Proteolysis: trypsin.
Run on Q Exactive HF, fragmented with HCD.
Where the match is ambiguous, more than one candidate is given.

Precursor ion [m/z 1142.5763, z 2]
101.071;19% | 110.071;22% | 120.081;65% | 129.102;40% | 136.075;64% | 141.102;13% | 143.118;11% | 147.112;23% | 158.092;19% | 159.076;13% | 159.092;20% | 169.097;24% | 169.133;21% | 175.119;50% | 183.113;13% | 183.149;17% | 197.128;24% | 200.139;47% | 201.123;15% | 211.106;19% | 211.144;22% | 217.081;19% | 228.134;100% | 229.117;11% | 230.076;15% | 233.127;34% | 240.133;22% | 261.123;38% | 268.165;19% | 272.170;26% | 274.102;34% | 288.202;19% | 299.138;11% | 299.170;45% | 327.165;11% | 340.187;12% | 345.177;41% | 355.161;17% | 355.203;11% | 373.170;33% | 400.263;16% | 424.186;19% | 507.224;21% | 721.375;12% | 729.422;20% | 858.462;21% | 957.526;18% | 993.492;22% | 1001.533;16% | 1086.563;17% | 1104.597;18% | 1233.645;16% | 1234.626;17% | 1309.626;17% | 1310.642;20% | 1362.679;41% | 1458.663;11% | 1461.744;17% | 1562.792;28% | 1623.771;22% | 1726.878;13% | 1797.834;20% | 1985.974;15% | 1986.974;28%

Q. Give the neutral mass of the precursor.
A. Result 2283.138 Da; calc: (m/z − 1.00728) × 2.

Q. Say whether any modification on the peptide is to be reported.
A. No reportable modification.

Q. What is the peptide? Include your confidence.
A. NLAPYYTVEEFVESLEKPR, near certain, 99%

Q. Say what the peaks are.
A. 228.134 b2; 120.081 imm(F); 136.075 imm(Y); 175.119 y1; 200.139 a2; 299.170 b3; 1362.679 y11; 261.123 PY internal; 233.127 PY-28 internal; 1986.974 y16 isotope; 1562.792 y13; 272.170 y2; 169.097 AP internal; 993.492 y16^2; 858.462 y7; 729.422 y6; 211.106 b2-17; 158.092 y1-17; 217.081 ES internal; 424.186 PYY internal; 957.526 y8; 1104.597 y9; 1461.744 y12; 1233.645 y10; 400.263 y3; 201.123 TV internal; 1985.974 y16; 183.113 TV-18 internal; 141.102 AP-28 internal; 229.117 VE internal

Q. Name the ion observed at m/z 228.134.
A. Ion b2 is the peak at m/z 228.134: the first 2 residues (NL), charge 1+.

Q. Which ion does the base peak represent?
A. m/z 228.134 is b2: the first 2 residues (NL), charge 1+.